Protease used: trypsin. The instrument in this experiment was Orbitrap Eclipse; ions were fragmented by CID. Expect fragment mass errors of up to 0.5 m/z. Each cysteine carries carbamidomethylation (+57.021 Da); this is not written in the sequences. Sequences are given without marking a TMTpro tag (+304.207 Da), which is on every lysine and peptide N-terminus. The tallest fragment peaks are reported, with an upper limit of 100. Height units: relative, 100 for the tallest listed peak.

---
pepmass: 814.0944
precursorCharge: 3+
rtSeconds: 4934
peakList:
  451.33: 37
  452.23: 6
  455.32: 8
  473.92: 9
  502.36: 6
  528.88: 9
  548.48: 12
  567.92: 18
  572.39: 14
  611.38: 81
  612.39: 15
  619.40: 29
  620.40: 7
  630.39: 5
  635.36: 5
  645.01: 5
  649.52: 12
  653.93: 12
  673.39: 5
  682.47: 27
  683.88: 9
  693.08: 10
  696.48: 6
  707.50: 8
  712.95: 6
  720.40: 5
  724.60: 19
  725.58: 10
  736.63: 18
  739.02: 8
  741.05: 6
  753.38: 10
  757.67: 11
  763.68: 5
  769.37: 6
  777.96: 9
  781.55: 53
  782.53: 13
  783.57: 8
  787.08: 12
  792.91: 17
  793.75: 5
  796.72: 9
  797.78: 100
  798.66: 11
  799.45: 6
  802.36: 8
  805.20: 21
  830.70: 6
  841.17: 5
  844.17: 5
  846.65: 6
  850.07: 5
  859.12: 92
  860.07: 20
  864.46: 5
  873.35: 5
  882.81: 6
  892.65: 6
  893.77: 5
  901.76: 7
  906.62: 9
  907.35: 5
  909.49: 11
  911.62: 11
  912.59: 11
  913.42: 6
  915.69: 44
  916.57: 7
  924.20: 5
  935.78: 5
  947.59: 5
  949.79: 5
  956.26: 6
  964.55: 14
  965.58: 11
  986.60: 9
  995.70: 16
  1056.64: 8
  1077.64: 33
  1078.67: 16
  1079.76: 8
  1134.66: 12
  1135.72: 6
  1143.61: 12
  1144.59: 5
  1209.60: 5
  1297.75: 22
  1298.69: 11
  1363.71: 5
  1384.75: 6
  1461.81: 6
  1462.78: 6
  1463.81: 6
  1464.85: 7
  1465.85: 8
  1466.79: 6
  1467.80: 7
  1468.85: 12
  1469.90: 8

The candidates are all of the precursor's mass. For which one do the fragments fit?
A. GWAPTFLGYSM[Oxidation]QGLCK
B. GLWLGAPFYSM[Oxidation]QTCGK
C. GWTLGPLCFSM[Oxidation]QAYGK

A fits best. Matched fragment ions of the b and y series: 22 for A, 3 for B and 4 for C.

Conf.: almost certain, 99%
Ions assigned:
451.33  y1
611.38  y2
724.60  y3
781.55  y4
909.49  y5
455.32  y5 2+
1056.64  y6
528.88  y6 2+
1143.61  y7
572.39  y7 2+
653.93  y8 2+
1363.71  y9
682.47  y9 2+
739.02  y10 2+
911.62  y13 2+
548.48  b2
619.40  b3
964.55  b6
1077.64  b7
1134.66  b8
567.92  b8 2+
1297.75  b9
649.52  b9 2+
1384.75  b10
693.08  b10 2+
859.12  b13 2+
915.69  b14 2+
995.70  b15 2+
683.88  b10-H2O 2+
906.62  b14-H2O 2+
986.60  b15-H2O 2+
452.23  y1 M+1
612.39  y2 M+1
620.40  b3 M+1
725.58  y3 M+1
782.53  y4 M+1
965.58  b6 M+1
1078.67  b7 M+1
1135.72  b8 M+1
1144.59  y7 M+1
1298.69  b9 M+1